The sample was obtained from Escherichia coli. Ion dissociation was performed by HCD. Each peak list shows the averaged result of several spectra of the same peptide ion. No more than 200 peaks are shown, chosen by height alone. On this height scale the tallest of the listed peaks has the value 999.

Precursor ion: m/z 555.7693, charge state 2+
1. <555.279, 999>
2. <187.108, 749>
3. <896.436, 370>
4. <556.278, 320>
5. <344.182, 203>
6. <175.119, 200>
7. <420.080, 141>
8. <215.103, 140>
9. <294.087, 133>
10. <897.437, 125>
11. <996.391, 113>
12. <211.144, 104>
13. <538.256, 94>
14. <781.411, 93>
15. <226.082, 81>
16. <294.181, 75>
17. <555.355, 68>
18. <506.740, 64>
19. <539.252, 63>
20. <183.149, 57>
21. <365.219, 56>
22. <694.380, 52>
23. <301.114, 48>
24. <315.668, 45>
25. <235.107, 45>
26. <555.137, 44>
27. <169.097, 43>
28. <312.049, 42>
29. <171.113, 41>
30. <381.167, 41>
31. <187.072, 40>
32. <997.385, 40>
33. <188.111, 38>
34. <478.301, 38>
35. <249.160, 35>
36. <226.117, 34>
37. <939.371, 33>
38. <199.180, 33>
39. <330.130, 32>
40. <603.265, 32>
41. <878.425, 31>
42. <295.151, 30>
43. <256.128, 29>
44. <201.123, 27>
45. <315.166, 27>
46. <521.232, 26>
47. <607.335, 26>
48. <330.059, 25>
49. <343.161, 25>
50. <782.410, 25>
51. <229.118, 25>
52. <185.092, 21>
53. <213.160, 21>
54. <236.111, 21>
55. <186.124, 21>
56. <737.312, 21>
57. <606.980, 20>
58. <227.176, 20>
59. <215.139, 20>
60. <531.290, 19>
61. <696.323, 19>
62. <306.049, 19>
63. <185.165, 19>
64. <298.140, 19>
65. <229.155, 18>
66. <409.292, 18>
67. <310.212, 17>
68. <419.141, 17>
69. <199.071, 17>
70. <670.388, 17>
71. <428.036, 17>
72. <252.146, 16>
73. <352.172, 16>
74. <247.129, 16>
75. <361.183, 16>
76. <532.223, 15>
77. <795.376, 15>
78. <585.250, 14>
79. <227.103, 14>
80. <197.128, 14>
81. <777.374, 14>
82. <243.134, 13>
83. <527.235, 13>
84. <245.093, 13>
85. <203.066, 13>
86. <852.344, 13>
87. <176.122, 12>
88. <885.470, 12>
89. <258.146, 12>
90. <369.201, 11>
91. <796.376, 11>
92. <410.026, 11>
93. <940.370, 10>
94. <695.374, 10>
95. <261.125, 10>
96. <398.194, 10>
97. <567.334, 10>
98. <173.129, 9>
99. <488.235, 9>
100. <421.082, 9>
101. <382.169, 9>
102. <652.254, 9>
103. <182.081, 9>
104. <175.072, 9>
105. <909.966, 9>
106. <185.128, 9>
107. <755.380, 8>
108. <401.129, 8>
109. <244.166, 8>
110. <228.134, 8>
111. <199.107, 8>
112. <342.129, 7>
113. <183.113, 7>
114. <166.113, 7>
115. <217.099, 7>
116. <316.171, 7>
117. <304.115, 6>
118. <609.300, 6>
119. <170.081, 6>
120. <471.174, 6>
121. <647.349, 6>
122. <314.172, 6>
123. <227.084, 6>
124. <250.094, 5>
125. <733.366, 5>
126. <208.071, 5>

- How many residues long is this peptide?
  10 residues in total.

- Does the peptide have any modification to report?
  The answer is no.

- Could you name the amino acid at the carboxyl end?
  Lysine (K)

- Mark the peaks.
  y2: 294.181
y3: 365.219
y4: 478.301
y6: 694.380
y7: 781.411
y8: 896.436
b2: 215.103
b3: 330.130
y8-H2O: 878.425
a2: 187.108
int(SSE): 304.115
int(ELA): 314.172
int(DSSE): 419.141
a2 iso1: 188.111
y6 iso1: 695.374
y7 iso1: 782.410
y8 iso1: 897.437

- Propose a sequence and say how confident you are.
  DVDSSELAFK (almost certain)